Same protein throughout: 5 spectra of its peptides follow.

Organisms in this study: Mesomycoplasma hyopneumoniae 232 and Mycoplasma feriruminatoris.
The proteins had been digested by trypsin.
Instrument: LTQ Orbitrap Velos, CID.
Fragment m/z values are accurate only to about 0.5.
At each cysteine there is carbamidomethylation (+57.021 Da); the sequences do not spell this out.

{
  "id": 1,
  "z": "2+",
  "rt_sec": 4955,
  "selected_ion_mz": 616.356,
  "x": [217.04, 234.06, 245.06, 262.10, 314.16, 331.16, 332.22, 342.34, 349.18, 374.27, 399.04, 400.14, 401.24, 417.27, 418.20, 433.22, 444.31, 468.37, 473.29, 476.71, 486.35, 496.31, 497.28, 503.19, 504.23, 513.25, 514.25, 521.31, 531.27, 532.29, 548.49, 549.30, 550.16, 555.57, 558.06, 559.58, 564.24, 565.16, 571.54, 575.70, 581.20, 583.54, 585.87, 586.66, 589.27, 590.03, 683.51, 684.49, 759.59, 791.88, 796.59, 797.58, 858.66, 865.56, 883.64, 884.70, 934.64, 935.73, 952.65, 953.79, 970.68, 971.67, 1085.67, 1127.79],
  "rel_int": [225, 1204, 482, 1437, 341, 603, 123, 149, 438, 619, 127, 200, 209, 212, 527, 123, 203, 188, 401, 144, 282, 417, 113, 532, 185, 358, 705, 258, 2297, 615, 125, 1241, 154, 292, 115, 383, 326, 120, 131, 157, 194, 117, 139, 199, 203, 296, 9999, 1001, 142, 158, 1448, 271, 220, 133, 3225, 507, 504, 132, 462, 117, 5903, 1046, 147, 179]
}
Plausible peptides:
1) NFSSLPIVNLK (prob. 99%)
Identified fragments:
234.06	a(2)
245.06	b(2)-NH3
262.10	b(2)
331.16	b(3)-H2O
349.18	b(3)
374.27	y(3)
418.20	b(4)-H2O
473.29	y(4)
521.31	a(5)
531.27	b(5)-H2O
549.30	b(5)
550.16	b(5) M+1
559.58	y(10)++
683.51	y(6)
684.49	y(6) M+1
796.59	y(7)
797.58	y(7) M+1
883.64	y(8)
884.70	y(8) M+1
952.65	y(9)-H2O
953.79	y(9)-H2O M+1
970.68	y(9)
971.67	y(9) M+1
1085.67	b(10)

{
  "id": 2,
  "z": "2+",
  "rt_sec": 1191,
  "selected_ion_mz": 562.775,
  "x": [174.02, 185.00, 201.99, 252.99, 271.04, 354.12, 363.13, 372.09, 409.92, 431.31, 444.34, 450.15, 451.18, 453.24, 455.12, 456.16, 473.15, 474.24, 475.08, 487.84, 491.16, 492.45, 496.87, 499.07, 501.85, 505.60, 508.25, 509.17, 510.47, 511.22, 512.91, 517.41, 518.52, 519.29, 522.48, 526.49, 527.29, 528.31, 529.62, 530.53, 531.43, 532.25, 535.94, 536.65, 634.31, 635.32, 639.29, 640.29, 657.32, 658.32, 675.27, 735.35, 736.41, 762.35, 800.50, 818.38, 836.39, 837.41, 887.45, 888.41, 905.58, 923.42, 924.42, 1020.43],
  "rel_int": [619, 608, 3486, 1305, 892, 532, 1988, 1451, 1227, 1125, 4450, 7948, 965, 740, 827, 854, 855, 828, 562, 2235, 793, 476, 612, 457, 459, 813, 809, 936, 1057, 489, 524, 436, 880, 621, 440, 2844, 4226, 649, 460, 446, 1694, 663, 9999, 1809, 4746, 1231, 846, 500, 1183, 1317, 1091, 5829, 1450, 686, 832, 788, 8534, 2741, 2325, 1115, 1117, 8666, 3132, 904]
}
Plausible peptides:
1) NSSTTAISSEK (prob. 99%)
Identified fragments:
174.02	a(2)
185.00	b(2)-NH3
201.99	b(2)
271.04	b(3)-H2O
363.13	y(3)
372.09	b(4)-H2O
450.15	y(4)
451.18	y(4) M+1
453.24	y(9)-H2O++
473.15	b(5)-H2O
491.16	b(5)
634.31	y(6)
635.32	y(6) M+1
657.32	b(7)-H2O
658.32	b(7)-NH3
675.27	b(7)
735.35	y(7)
736.41	y(7) M+1
762.35	b(8)
818.38	y(8)-H2O
836.39	y(8)
837.41	y(8) M+1
923.42	y(9)
924.42	y(9) M+1

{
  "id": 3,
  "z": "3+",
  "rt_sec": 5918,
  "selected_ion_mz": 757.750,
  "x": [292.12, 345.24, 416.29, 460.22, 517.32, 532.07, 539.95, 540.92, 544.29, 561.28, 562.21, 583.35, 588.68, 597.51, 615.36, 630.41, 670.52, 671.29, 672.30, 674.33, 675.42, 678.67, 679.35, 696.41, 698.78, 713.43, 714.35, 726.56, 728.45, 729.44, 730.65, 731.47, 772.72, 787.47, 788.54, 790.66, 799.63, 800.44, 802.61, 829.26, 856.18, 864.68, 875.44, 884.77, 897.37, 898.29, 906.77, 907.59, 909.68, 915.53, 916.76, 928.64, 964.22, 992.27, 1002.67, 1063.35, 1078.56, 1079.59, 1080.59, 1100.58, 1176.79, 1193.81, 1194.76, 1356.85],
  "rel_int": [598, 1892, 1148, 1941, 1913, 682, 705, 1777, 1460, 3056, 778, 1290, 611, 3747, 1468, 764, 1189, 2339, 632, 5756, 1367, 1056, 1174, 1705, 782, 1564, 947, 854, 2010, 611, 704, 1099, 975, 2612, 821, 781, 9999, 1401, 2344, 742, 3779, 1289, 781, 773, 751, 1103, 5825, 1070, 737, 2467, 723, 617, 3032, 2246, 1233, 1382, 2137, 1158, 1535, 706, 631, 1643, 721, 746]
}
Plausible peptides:
1) LLNLNQQQQIYQILTDPTK (prob. 99%)
Identified fragments:
345.24	y(3)
460.22	y(4)
539.95	y(9)++
540.92	b(9)++
544.29	y(5)-NH3
561.28	y(5)
562.21	y(5) M+1
597.51	b(10)++
674.33	y(6)
675.42	y(6) M+1
679.35	b(6)-NH3 or b(11)++
696.41	b(6)
787.47	y(7)
790.66	b(13)-H2O++
799.63	b(13)++
856.18	b(14)++
906.77	b(15)++
909.68	y(15)++
915.53	y(8)
964.22	b(16)++
1063.35	b(18)++
1078.56	y(9)
1080.59	b(9)
1193.81	b(10)
1194.76	b(10) M+1
1356.85	b(11)

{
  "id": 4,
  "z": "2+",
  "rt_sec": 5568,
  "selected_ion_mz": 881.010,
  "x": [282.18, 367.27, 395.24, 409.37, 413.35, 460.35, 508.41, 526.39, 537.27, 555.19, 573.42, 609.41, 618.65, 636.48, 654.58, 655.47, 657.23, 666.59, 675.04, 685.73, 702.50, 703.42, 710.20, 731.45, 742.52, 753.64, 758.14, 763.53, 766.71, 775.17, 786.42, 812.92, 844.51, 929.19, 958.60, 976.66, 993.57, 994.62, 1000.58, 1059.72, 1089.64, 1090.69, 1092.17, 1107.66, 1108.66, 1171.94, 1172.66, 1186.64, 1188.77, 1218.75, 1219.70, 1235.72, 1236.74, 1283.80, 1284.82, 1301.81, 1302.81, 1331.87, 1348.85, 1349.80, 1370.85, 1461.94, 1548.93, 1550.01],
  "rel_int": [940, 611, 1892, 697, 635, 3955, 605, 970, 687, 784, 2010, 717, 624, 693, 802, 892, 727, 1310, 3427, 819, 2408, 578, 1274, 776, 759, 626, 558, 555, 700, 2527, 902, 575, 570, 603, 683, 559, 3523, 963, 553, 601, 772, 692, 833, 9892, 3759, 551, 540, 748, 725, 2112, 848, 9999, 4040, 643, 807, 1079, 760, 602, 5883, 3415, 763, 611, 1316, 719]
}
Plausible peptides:
1) IVSILQNQYEISLIK (prob. 99%)
Identified fragments:
282.18	b(3)-H2O
395.24	b(4)-H2O
413.35	b(4)
460.35	y(4)
508.41	b(5)-H2O
526.39	b(5)
573.42	y(5)
609.41	y(10)-H2O++
636.48	b(6)-H2O
654.58	b(6)
675.04	y(11)++
702.50	y(6)
703.42	y(6) M+1
731.45	y(12)++
775.17	y(13)++
976.66	y(8)-NH3
993.57	y(8)
994.62	y(8) M+1
1059.72	b(9)
1089.64	y(9)-H2O
1107.66	y(9)
1108.66	y(9) M+1
1188.77	b(10)
1218.75	y(10)-NH3
1219.70	y(10)-NH3 M+1
1235.72	y(10)
1236.74	y(10) M+1
1283.80	b(11)-H2O
1284.82	b(11)-NH3
1301.81	b(11)
1302.81	b(11) M+1
1331.87	y(11)-NH3
1348.85	y(11)
1349.80	y(11) M+1
1370.85	b(12)-H2O
1461.94	y(12)
1548.93	y(13)
1550.01	y(13) M+1

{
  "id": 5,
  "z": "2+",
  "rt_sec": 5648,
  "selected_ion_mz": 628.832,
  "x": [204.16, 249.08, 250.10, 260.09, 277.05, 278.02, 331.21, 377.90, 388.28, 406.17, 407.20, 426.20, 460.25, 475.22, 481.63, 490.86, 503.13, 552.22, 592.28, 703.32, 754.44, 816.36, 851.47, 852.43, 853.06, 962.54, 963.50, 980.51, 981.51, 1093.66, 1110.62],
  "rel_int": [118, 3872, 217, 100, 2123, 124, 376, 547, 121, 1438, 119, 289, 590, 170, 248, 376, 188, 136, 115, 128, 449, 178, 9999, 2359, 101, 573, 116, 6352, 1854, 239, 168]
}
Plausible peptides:
1) YIEPFFEALK (prob. 99%)
Identified fragments:
249.08	a(2)
277.05	b(2)
331.21	y(3)
377.90	y(6)++
406.17	b(3)
407.20	b(3) M+1
426.20	y(7)++
460.25	y(4)
490.86	y(8)++
754.44	y(6)
851.47	y(7)
852.43	y(7) M+1
962.54	y(8)-H2O
980.51	y(8)
981.51	y(8) M+1
1093.66	y(9)
1110.62	b(9)

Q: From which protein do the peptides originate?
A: P95 outer membrane protein (P95, Q601C2, Mesomycoplasma hyopneumoniae).

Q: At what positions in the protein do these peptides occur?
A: NFSSLPIVNLK (468-478), LLNLNQQQQIYQILTDPTK (505-523), YIEPFFEALK (593-602), NSSTTAISSEK (627-637), IVSILQNQYEISLIK (735-749).

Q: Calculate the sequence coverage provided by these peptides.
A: They cover 6% of the protein, 66 of its 1144 residues.